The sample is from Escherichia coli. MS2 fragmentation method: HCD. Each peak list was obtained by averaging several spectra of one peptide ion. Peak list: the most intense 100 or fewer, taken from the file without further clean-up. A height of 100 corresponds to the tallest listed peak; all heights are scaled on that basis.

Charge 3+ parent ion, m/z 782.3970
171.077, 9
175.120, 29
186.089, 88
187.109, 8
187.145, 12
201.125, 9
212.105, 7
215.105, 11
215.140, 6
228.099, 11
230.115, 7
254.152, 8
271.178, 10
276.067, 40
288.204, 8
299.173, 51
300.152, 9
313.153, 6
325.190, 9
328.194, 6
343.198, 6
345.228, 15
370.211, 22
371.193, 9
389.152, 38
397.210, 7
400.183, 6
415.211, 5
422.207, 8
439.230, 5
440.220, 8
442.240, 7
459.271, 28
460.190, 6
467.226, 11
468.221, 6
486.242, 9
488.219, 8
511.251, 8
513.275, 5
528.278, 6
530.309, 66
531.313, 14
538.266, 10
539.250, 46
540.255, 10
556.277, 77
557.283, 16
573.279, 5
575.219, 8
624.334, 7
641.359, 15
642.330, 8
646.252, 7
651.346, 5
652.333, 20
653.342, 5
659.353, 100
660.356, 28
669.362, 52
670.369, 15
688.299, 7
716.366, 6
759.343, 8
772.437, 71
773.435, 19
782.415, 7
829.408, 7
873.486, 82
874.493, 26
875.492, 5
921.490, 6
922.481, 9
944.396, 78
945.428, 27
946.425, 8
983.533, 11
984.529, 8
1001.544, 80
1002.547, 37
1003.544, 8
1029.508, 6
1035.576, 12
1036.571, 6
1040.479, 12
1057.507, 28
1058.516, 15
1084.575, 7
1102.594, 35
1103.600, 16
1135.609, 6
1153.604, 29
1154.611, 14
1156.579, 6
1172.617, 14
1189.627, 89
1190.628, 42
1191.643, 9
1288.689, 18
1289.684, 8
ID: [Carbamidomethyl]-AGLADAIC[Carbamidomethyl]DLVSTGATLEANGLR
Assignment confidence: 99%
Mods: carbamidomethylation on the N-terminus and carbamidomethylation on C8; Elemental formula: C97H165N29O36S; Theoretical neutral mass: 2344.1693 Da; Share of listed intensity explained: 75%; Protein: ATP phosphoribosyltransferase (hisG, P60757); Position in protein: 161-183; Taxon: Escherichia coli; Order not fixed by the main ion series: A1-G2, D5-A6, C8-L10, G14-A15
Marked peaks: 659.35 (y6), 1189.63 (y12), 186.09 (b2), 873.49 (y8), 1001.54 (y10), 556.28 (b6), 772.44 (y7), 530.31 (y5), 669.36 (b7), 299.17 (b3), 1190.63 (y12 isotope), 276.07 (int. C[Carbamidomethyl]D), 389.15 (int. IC[Carbamidomethyl]D), 1002.55 (y10 isotope), 1102.59 (y11), 175.12 (y1), 1057.51 (b10), 660.36 (y6 isotope), 459.27 (y4), 874.49 (y8 isotope), 370.21 (b4), 773.44 (y7 isotope), 1288.69 (y13), 557.28 (b6 isotope), 1103.60 (y11 isotope), 641.36 (a7), 345.23 (y3), 670.37 (b7 isotope), 1058.52 (b10 isotope), 531.31 (y5 isotope), 187.15 (int. TL-28), 467.23 (b5-18), 983.53 (y10-18), 538.27 (b6-18), 271.18 (a3), 1191.64 (y12 2nd isotope), 371.19 (int. LADA), 984.53 (y10-18 isotope), 288.20 (y2), 1289.68 (y13 isotope), 187.11 (int. VS), 1003.54 (y10 2nd isotope), 488.22 (int. C[Carbamidomethyl]DLV), 642.33 (y6-17), 1084.58 (y11-18), 230.12 (int. TGA), 212.11 (int. TGA-18), 782.42 (parent(3+)), 442.24 (y4-17), 1156.58 (b11), 1029.51 (a10), 460.19 (int. DAIC[Carbamidomethyl]), 468.22 (b5-18 isotope), 343.20 (int. GATL), 528.28 (a6), 215.14 (int. TL), 328.19 (int. DLV), 651.35 (b7-18), 875.49 (y8 2nd isotope)